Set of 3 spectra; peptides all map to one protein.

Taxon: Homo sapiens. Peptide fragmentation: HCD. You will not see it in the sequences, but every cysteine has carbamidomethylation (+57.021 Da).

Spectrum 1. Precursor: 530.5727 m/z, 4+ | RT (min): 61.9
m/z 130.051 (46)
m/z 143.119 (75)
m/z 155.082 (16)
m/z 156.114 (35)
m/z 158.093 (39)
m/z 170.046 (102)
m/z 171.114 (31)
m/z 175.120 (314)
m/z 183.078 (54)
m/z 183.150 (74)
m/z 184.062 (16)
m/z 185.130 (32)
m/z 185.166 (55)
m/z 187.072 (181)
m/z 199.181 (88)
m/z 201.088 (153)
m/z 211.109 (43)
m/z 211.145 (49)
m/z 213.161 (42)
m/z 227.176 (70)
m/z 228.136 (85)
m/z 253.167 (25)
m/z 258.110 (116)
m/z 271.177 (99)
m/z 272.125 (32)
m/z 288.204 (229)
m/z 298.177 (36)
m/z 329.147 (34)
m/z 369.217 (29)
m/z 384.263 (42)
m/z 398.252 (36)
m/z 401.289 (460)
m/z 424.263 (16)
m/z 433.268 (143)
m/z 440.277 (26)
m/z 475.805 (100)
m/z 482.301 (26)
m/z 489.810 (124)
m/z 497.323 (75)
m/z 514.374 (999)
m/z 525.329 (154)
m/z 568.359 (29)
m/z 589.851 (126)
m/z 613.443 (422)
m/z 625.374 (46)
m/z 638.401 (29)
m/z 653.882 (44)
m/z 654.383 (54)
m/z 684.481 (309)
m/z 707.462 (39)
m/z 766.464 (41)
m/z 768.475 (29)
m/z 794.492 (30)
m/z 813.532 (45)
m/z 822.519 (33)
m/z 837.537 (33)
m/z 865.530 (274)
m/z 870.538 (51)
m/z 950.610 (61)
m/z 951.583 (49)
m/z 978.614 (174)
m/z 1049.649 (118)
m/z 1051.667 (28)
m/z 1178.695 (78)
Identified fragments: y1 at 175.12; y2 at 288.20; y3 at 401.29; y4 at 514.37; y5 at 613.44; y6 at 684.48; y8 at 870.54; b2 at 228.14; b4 at 497.32; b6 at 707.46; b7 at 794.49; b8 at 865.53; b8^2 at 433.27; b9 at 978.61; b9^2 at 489.81; b10 at 1049.65; b10^2 at 525.33; b11 at 1178.70; b11^2 at 589.85; b12^2 at 625.37; b13^2 at 653.88; y1-NH3 at 158.09; y2-NH3 at 271.18; y3-NH3 at 384.26; b2-NH3 at 211.11; b8-H2O^2 at 424.26; a8 at 837.54; internal AV-CO at 143.12; internal AV at 171.11; internal AE-H2O at 183.08; internal PL-CO at 183.15; internal AL at 185.13; internal VL-CO at 185.17; internal GE at 187.07; internal LL-CO at 199.18; internal AE at 201.09; internal PL at 211.15; internal VL at 213.16; internal LL at 227.18; internal EAG at 258.11; internal AEA at 272.13; internal PLS at 298.18; internal AEAG at 329.15; internal PLSA at 369.22; internal QLR at 398.25; internal PLSAL at 482.30; b13^2 iso1 at 654.38
Ranking:
1) VQLRPLSALAEAGEAVLLLR [high]

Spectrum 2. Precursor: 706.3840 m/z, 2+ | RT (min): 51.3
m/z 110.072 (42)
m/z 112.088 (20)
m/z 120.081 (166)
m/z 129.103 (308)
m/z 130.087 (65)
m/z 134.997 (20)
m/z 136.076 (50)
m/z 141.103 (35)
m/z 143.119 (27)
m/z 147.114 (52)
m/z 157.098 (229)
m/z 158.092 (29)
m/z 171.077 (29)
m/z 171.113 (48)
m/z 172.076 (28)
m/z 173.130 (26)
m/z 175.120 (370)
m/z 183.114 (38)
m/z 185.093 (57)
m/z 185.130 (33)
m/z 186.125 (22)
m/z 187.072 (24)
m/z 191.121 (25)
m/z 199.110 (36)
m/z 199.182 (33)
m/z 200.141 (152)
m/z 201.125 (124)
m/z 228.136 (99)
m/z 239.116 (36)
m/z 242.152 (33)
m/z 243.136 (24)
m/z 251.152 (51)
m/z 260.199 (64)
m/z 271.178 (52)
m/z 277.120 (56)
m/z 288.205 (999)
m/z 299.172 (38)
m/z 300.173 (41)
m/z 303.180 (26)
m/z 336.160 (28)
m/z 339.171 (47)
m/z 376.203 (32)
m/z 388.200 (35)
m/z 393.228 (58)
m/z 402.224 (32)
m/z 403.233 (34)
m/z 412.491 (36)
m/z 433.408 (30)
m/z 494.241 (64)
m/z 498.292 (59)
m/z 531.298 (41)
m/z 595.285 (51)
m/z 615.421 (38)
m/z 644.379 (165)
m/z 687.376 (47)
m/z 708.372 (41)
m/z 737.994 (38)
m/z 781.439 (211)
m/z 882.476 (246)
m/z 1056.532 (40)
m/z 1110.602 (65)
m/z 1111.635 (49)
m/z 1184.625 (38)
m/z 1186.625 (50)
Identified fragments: y1 at 175.12; y2 at 288.21; y3 at 403.23; y4 at 531.30; y5 at 644.38; y6 at 781.44; y7 at 882.48; y8^2 at 498.29; y9 at 1110.60; b2 at 201.13; y1-NH3 at 158.09; y2-NH3 at 271.18; b2-H2O at 183.11; a2 at 173.13; internal TH at 239.12; internal LQ at 242.15; internal HL at 251.15; internal HLQD at 494.24; imm H at 110.07; imm R-NH3 at 112.09
Ranking:
1) ISTDLTHLQDLR [high]

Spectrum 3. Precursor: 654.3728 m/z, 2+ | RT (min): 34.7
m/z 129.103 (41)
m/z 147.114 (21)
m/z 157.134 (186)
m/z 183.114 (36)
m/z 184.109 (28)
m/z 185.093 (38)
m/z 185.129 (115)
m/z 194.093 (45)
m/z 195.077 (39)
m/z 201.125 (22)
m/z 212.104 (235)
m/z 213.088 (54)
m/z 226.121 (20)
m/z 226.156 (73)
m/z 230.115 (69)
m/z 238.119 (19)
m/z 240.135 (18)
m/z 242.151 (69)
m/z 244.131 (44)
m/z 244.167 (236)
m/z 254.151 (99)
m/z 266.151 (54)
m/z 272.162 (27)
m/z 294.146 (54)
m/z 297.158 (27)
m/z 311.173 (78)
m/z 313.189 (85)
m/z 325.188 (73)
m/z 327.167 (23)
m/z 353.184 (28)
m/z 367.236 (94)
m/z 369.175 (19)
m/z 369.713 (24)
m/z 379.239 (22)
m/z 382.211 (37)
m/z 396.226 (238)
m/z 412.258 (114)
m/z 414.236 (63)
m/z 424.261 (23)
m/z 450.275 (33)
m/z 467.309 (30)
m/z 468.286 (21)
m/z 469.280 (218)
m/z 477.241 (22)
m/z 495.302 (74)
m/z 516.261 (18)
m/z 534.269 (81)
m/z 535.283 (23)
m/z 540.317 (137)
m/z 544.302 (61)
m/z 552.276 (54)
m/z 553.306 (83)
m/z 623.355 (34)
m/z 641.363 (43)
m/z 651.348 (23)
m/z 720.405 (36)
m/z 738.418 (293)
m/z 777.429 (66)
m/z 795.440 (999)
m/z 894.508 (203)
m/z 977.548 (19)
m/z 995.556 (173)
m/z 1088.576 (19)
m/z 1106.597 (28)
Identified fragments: y1 at 147.11; y2 at 244.17; y4 at 412.26; y5 at 469.28; y6 at 540.32; y7 at 641.36; y8 at 738.42; y8^2 at 369.71; y9 at 795.44; y10 at 894.51; y11 at 995.56; b2 at 185.13; b3 at 313.19; b4 at 414.24; y1-H2O at 129.10; y2-H2O at 226.16; y7-H2O at 623.36; y8-H2O at 720.41; y9-H2O at 777.43; y11-H2O at 977.55; y12-NH3 at 1106.60; b4-H2O at 396.23; b6-NH3 at 553.31; a2 at 157.13; internal TV-H2O at 183.11; internal TV at 201.13; internal QT-H2O at 212.10; internal AGP at 226.12; internal QT at 230.12; internal LQ at 242.15; internal VGP at 254.15; internal PAP at 266.15; internal AGPA at 297.16; internal GPTA at 327.17
Ranking:
1) ALQTVGPTAGPAPK [high]

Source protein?
Uncharacterized protein KIAA2013 (KIAA2013, Q8IYS2).

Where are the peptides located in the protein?
VQLRPLSALAEAGEAVLLLR (126-145), ALQTVGPTAGPAPK (217-230), ISTDLTHLQDLR (557-568).

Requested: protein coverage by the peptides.
46 of 634 amino acid residues (7%).